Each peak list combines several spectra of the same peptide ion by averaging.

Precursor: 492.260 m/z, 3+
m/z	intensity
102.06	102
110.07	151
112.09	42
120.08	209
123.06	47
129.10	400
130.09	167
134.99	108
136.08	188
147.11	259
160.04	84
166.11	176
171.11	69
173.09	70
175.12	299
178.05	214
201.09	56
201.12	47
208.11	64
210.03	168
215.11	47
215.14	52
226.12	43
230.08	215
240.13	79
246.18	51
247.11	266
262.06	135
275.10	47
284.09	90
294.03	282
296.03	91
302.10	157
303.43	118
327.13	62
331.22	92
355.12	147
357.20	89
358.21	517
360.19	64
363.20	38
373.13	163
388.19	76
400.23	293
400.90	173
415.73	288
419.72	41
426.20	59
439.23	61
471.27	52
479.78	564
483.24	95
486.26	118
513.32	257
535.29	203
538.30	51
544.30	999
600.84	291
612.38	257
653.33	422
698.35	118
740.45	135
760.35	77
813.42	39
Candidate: Q[Gln->pyro-Glu]YIEKDAALERR
Probability: 99%
PTMs: cyclisation to pyroglutamate on Q1
Elemental formula: C64H103N19O21
Theoretical neutral mass: 1473.7576 Da
Share of listed intensity explained: 45%
Protein: Chaperone protein ClpB (clpB, P63284)
Stretches of unproven order: Q1-Y2, A7-E10
Peak assignments:
102.06: E immonium
112.09: R-NH3 immonium
136.08: Y immonium
166.11: y2++
175.12: y1
247.11: a2
275.10: b2
331.22: y2
358.21: y6++
360.19: a3
363.20: y9+++
388.19: b3
400.90: y10+++
415.73: y7++
471.27: y8-NH3++
479.78: y8++
486.26: prec-H2O+++
535.29: y9-H2O++
544.30: y9++
600.84: y10++
760.35: b6
813.42: y7-NH3

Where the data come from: Source species: Escherichia coli. Acquired with HCD fragmentation.